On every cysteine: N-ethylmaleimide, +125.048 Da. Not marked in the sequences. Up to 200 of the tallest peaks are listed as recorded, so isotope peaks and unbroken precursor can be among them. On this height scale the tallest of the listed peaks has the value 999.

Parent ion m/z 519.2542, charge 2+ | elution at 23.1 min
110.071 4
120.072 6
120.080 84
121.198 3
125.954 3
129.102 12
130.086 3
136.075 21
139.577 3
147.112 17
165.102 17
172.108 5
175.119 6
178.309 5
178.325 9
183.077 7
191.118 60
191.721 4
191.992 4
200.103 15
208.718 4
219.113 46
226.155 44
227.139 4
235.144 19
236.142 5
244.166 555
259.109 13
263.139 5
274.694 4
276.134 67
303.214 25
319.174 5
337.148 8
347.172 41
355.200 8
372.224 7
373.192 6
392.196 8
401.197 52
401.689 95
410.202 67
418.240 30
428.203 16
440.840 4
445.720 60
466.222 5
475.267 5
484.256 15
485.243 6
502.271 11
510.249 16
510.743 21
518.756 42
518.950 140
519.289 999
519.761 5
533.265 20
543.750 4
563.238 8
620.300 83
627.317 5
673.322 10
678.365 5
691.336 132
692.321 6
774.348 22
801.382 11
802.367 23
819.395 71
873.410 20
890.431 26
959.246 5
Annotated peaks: y(1) +K = 147.112; y(2) +R = 303.214; y(3) +D = 418.240; y(4) +D = 533.265; y(5) +S = 620.300; y(6) +A = 691.336; y(7) +Q = 819.395; y(7)++ = 410.202; y(8) +A = 890.431; y(8)++ = 445.720; b(2) +FA = 219.113; b(3) +Q = 347.172; y(1)-H2O = 129.102; y(1)-NH3 = 130.086; y(6)-H2O = 673.322; y(7)-H2O = 801.382; y(7)-NH3 = 802.367; y(7)-H2O++ = 401.197; y(7)-NH3++ = 401.689; y(8)-NH3 = 873.410; a(2) = 191.118; a(3) = 319.174; precursor-H2O++ = 510.249; precursor-NH3++ = 510.743; AQ-CO internal = 172.108; AQ internal = 200.103; F immonium = 120.080
Ranked matches:
1. FAQASDDRK, secure, 99%
Modified residues: none
Chemical formula: C43H68N14O16
Calculated mass: 1036.4938 Da
Error: +0.1 ppm
Matched intensity: 33%
Bonds covered: 8 of 8
Measured neutral mass: 1036.494 Da
Peptide ends: one end was not made by the enzyme

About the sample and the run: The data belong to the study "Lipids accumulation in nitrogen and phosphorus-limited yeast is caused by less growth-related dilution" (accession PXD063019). The study's record names Yarrowia lipolytica and Rhodotorula toruloides. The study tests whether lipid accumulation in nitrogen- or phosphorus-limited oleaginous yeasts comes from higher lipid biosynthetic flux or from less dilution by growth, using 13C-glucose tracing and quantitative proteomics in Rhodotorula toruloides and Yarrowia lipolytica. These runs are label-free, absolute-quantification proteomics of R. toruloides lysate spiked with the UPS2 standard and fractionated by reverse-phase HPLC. Experimental condition: strain: IFO0880; material: cells; method: label-free data-dependent acquisition, Orbitrap Fusion Lumos. Digestion of the proteins employed trypsin. Fragmentation type: HCD.